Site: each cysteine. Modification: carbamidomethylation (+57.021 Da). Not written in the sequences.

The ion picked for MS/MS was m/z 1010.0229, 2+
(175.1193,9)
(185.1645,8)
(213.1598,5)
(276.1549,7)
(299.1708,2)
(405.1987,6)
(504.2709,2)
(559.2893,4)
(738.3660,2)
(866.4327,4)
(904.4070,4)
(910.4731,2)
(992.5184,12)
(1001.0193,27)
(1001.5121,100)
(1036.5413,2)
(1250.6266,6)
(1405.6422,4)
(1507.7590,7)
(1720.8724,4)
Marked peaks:
* 276.1549 = y2 +EK
* 405.1987 = y3 +E
* 504.2709 = y4 +V
* 738.3660 = y6 +SF
* 866.4327 = y7 +Q
* 1250.6266 = y11
* 1507.7590 = y13 +EK
* 1720.8724 = y16 +GGV
* 910.4731 = y17^2 +V
* 299.1708 = b3 +QAV
* 1001.0193 = parent-H2O^2
* 1001.5121 = parent-NH3^2
Best match: QAVGGVEKDVAVQSFVEEK - 99%
PTMs: none
Formula: C88H143N23O31
Calculated mass: 2018.0320 Da
Precursor mass error: -0.4 ppm
Backbone bonds with an ion: 9 of 18

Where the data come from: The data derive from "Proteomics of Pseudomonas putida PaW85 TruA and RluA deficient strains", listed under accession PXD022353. Derived from Pseudomonas putida KT2440. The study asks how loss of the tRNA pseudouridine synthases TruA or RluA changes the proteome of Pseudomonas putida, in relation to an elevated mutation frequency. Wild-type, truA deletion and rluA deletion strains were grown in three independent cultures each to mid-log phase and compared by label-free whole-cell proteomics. The sample: strain: PaW85 (KT2440 isogenic); material: whole cells; genotype: truA deletion; medium: M9 glucose + casamino acids; time: mid-log phase. The proteins were cleaved with trypsin. Source instrument: LTQ Orbitrap XL.